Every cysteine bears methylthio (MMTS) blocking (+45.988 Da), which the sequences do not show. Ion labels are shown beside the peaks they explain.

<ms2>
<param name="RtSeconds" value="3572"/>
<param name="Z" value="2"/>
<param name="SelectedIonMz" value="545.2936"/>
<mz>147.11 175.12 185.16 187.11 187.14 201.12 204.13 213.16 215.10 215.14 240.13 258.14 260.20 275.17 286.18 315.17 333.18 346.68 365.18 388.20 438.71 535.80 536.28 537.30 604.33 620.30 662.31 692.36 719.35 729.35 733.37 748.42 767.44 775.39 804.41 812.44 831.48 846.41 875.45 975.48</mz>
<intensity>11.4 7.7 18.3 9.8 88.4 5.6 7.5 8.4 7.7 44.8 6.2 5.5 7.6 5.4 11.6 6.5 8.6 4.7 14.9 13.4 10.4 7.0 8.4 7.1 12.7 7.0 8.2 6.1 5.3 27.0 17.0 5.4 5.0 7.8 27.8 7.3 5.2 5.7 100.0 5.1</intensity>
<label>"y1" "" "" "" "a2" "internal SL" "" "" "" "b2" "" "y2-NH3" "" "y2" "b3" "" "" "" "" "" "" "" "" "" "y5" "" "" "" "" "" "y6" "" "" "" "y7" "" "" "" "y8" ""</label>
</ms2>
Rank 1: TLAAESLEQK (99%)
Modifications: none | Monoisotopic mass: 1088.5714 Da | Precursor error: +1.2 ppm | Intensity explained: 57% | Bond coverage: 6 of 9 | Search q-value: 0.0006 | Source protein: Ras-responsive element-binding protein 1 (Rreb1, Q3UH06) | Residues: 350-359 | Residues whose order the peaks leave open: T1-L2, S6-E8

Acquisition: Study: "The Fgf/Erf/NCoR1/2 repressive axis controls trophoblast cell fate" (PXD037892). The sample under study is from Mus musculus. Recorded for this sample: strain: TSGFP trophoblast stem cell line; material: trophoblast stem cells; genotype: Tbl1x-3xFlag overexpression; treatment: PD0325901; dose: 3 µM; extract: anti-FLAG co-immunoprecipitation of nuclear extract, on-bead digest; method: Orbitrap Fusion Lumos. The protease used was trypsin. The fragments were produced by HCD.